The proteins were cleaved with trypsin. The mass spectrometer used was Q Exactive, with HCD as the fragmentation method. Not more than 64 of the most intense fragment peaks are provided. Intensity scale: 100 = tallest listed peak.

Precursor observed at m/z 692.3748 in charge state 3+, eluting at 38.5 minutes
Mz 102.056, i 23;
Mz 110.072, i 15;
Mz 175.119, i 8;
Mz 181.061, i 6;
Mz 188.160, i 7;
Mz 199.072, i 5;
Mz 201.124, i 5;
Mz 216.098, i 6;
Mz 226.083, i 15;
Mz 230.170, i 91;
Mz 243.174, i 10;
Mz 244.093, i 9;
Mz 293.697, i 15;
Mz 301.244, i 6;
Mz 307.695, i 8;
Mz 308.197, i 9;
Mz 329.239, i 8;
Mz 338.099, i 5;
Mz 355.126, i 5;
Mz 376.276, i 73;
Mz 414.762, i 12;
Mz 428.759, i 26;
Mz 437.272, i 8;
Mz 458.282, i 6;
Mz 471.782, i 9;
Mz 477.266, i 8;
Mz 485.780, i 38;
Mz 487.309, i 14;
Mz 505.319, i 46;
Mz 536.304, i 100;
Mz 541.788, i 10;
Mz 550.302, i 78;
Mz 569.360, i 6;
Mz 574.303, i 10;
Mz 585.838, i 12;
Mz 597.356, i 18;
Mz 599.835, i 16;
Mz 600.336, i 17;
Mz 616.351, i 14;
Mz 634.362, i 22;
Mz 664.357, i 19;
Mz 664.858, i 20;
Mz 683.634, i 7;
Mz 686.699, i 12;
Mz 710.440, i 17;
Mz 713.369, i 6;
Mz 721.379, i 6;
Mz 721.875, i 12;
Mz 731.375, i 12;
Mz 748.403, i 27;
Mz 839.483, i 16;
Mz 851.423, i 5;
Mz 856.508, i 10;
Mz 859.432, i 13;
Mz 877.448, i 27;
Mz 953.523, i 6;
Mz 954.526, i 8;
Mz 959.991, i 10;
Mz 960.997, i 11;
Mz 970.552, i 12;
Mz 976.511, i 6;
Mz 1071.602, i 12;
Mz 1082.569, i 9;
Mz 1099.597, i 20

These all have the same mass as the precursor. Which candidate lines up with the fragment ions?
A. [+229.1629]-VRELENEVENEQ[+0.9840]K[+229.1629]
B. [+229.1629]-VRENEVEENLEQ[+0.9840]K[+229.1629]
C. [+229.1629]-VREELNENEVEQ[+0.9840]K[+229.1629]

[+229.1629]-VRELENEVENEQ[+0.9840]K[+229.1629] (A). b and y ions with a match: 19 for A, 8 for B and 15 for C.

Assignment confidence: confident
Fragment assignments:
376.276 → y1+
505.319 → y2+
634.362 → y3+
748.403 → y4+
877.448 → y5+
976.511 → y6+
731.375 → y10++
329.239 → b1+
243.174 → b2++
307.695 → b3++
856.508 → b5+
428.759 → b5++
970.552 → b6+
485.780 → b6++
1099.597 → b7+
550.302 → b7++
599.835 → b8++
664.357 → b9++
721.379 → b10++
487.309 → y2-H2O+
616.351 → y3-H2O+
859.432 → y5-H2O+
597.356 → b3-NH3+
710.440 → b4-NH3+
839.483 → b5-NH3+
953.523 → b6-NH3+
477.266 → b6-NH3++
1082.569 → b7-NH3+
541.788 → b7-NH3++
301.244 → a1+
1071.602 → a7+
686.699 → prec-NH3+++
216.098 → int. EN-CO
226.083 → int. EN-H2O
244.093 → int. EN
102.056 → immonium E
230.170 → intact tag
600.336 → b8++ isotope
664.858 → b9++ isotope